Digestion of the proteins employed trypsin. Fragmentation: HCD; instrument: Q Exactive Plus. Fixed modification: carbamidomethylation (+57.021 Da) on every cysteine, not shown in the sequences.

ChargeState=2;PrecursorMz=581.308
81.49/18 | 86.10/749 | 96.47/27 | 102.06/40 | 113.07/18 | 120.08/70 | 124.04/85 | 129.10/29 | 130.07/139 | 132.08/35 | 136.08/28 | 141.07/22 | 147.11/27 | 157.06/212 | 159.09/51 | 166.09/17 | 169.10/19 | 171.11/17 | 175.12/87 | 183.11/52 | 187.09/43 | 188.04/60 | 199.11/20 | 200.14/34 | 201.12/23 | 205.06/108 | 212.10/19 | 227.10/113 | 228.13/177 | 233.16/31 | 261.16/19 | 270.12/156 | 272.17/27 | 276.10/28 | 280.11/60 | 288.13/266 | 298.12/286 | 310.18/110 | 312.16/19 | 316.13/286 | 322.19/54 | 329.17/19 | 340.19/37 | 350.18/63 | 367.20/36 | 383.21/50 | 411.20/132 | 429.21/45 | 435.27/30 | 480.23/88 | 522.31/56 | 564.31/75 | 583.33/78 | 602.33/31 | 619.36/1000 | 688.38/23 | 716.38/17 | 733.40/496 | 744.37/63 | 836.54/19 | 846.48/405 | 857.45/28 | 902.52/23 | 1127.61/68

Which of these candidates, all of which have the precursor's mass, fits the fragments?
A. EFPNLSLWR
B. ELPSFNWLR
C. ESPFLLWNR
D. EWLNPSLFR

(D)
Matching the b and y ions to the spectrum gives 1 for A, 2 for B, 1 for C and 11 for D.

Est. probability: 99%
Assigned peaks: 619.36 -> y5 | 86.10 -> immonium L/I | 733.40 -> y6 | 846.48 -> y7 | 298.12 -> b2-18 | 316.13 -> b2 | 288.13 -> a2 | 228.13 -> int(LN) | 411.20 -> b3-18 | 310.18 -> y5^2 | 175.12 -> y1 | 120.08 -> immonium F | 522.31 -> y4 | 322.19 -> y2 | 183.11 -> int(SL-18) | 159.09 -> immonium W | 429.21 -> b3 | 102.06 -> a1 | 367.20 -> y6^2 | 200.14 -> int(LN-28) | 602.33 -> y5-17 | 233.16 -> int(LF-28) | 435.27 -> y3 | 201.12 -> int(SL) | 212.10 -> int(NP) | 261.16 -> int(LF) | 716.38 -> y6-17